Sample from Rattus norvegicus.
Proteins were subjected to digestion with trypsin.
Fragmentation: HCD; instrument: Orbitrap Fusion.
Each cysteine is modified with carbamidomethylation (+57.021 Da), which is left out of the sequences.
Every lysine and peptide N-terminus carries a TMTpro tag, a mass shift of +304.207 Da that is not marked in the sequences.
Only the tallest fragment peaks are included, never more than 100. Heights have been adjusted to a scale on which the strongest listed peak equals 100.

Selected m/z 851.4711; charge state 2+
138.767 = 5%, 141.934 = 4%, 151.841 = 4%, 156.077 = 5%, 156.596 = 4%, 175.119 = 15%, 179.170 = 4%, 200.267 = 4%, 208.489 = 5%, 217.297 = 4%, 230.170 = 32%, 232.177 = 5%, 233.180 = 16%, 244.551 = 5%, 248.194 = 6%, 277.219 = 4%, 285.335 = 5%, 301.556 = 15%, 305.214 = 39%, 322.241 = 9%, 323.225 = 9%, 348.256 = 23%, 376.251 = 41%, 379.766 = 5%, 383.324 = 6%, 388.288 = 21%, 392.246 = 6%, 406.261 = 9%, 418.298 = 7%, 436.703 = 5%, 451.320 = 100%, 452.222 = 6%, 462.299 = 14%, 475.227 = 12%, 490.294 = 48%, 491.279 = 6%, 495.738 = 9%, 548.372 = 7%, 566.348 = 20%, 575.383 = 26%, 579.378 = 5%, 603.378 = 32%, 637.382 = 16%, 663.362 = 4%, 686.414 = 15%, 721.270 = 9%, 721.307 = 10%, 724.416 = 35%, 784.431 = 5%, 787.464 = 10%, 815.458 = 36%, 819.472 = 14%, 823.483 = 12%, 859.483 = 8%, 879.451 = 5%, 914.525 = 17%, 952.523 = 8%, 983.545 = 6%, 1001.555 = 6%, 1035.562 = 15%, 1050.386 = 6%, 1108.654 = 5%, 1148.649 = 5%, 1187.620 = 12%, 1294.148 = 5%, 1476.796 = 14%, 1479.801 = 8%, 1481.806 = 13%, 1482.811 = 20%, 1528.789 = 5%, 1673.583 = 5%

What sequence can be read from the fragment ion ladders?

Neutral precursor mass: 1700.928 Da, from m/z 851.4711 at charge 2+.

Start at 19.018 (water plus a proton) and follow the y series from the C-terminus:
y1 451.320: +432.302 = K(+304.21)
y2 566.348: +115.028 = D
y3 637.382: +71.034 = A
y4 724.416: +87.034 = S
y5 823.483: +99.067 = V
y6 952.523: +129.040 = E
Difference between MH+ and the last y ion: 749.41 = a gap of unknown composition

b series, N-terminal residue first, counted from a proton (1.007):
b1 376.251: +375.244 = A with the terminal +304.21
b2 490.294: +114.043 = N
b3 603.378: +113.084 = L/I
b5 879.451: +276.073 = a gap (could be E + M(+15.99), in either order)

The complement of y 952.523 lies 147.04 from b 603.378: M(+15.99)

Result: ANLM[Oxidation]EVSADK, 1700.926 Da (calculated). These steps cannot tell L from I.

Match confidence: 0.99
Ions assigned: tag ion = 305.214 | a1 = 348.256 | b1 = 376.251 | y1 = 451.320 | a2 = 462.299 | b2 = 490.294 | y2 = 566.348 | a3 = 575.383 | b3 = 603.378 | y3 = 637.382 | b4-CH4SO = 686.414 | y4 = 724.416 | b5-CH4SO = 815.458 | precursor-CH4SO 2+ = 819.472 | y5 = 823.483 | b5 = 879.451 | b6-CH4SO = 914.525 | y6 = 952.523 | b7-CH4SO = 1001.555 | y7-CH4SO = 1035.562 | y8-CH4SO = 1148.649 | b9-CH4SO = 1187.620